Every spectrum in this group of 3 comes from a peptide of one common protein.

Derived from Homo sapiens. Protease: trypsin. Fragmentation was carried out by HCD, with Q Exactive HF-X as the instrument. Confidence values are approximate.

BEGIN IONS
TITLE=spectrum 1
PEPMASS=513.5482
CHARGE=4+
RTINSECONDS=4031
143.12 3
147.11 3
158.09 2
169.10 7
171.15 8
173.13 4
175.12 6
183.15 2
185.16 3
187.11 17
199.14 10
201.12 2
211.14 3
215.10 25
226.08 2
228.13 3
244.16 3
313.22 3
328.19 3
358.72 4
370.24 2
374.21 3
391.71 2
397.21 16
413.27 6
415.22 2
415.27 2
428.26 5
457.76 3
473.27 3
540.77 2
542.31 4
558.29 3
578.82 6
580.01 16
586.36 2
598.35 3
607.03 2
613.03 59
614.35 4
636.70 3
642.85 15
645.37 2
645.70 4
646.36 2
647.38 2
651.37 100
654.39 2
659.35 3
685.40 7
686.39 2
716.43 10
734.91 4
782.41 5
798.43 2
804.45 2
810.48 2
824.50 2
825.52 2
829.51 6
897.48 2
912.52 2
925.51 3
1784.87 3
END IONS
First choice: VDVLRALGAEIVRTPTNAR
Posterior probability: 99%
Runners-up: none in contention
Matched peaks:
y1-NH3: 158.09
y1: 175.12
a2: 187.11
b2: 215.10
internal DVL: 328.19
y8²⁺: 457.76
y15³⁺: 542.31
y5: 558.29
y10²⁺: 578.82
y16³⁺: 580.01
y17³⁺: 613.03
y11²⁺: 614.35
y12²⁺: 642.85
y18³⁺: 651.37
b6: 654.39
y6: 659.35
y14²⁺: 734.91
y7-NH3: 798.43
y15-NH3²⁺: 804.45
b8: 824.50
y8-NH3: 897.48

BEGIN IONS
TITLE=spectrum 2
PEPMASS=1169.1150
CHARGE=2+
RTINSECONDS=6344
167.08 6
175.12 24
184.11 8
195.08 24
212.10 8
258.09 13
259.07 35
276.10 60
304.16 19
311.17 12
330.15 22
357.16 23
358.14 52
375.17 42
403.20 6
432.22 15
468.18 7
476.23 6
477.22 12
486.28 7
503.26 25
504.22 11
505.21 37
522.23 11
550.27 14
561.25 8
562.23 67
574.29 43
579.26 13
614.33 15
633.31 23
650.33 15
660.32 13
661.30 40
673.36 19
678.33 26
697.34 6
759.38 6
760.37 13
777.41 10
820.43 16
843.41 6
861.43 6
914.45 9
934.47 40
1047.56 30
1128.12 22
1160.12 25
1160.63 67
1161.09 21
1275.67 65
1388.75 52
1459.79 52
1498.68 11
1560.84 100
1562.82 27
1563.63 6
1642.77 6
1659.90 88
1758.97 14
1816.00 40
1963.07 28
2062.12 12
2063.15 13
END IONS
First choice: QM(ox)VFGVVTAIDLLNFVAAQER
Posterior probability: 99%
Runners-up: none in contention
Matched peaks:
y1: 175.12
b2-CH4SO: 212.10
b2-H2O: 258.09
b2-NH3: 259.07
b2: 276.10
y2: 304.16
b3-CH4SO: 311.17
b3-H2O: 357.16
b3-NH3: 358.14
b3: 375.17
y3: 432.22
y4: 503.26
b4-NH3: 505.21
b4: 522.23
b5-H2O: 561.25
b5-NH3: 562.23
y5: 574.29
b5: 579.26
b6-CH4SO: 614.33
a6: 650.33
b6-H2O: 660.32
b6-NH3: 661.30
y6: 673.36
b6: 678.33
b7-H2O: 759.38
b7-NH3: 760.37
y7: 820.43
b8-NH3: 861.43
y8: 934.47
y9: 1047.56
precursor-H2O²⁺: 1160.12
precursor-H2O²⁺ iso1: 1160.63
y11: 1275.67
y12: 1388.75
y13: 1459.79
y14: 1560.84
y15: 1659.90
y16: 1758.97
y17: 1816.00
y18: 1963.07
y19: 2062.12

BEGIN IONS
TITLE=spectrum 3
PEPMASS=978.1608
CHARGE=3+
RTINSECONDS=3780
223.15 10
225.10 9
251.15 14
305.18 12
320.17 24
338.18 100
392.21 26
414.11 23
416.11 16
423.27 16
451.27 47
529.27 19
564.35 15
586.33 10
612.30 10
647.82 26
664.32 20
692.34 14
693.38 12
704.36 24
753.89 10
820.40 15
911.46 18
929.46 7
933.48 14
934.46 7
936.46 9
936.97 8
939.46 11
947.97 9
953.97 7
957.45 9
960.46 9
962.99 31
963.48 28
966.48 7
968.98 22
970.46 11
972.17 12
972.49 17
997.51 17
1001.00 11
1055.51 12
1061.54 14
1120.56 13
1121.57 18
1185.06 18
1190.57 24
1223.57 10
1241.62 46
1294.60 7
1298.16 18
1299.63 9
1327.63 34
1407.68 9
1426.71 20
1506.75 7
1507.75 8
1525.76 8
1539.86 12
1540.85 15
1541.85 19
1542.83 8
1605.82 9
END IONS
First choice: LSHILEMDHFALVVHEQIQYHSTGK
Posterior probability: 99%
Runners-up: none in contention
Matched peaks:
internal HI-CO: 223.15
internal SH: 225.10
internal HI: 251.15
y3: 305.18
b3-H2O: 320.17
b3: 338.18
y4: 392.21
a4: 423.27
b4: 451.27
y5: 529.27
b5: 564.35
b10²⁺: 612.30
b11²⁺: 647.82
y11²⁺: 664.32
y6: 692.34
b6: 693.38
b12²⁺: 704.36
b13²⁺: 753.89
y7: 820.40
a8: 911.46
y8: 933.48
b8: 939.46
precursor-H2O³⁺: 972.17
precursor-NH3³⁺: 972.49
y17²⁺: 997.51
y9: 1061.54
y19²⁺: 1120.56
y20²⁺: 1185.06
y10: 1190.57
b10: 1223.57
y21²⁺: 1241.62
b11: 1294.60
y22²⁺: 1298.16
y11: 1327.63
b12: 1407.68
y12: 1426.71
y13-H2O: 1507.75
y13: 1525.76
b14: 1605.82

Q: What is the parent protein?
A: Cystathionine beta-synthase (CBS, P35520).

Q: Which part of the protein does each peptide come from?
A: VDVLRALGAEIVRTPTNAR (178-196), LSHILEMDHFALVVHEQIQYHSTGK (499-523), QMVFGVVTAIDLLNFVAAQER (528-548).

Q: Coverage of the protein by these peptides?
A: Residue count: 65 covered of 551 total (12%).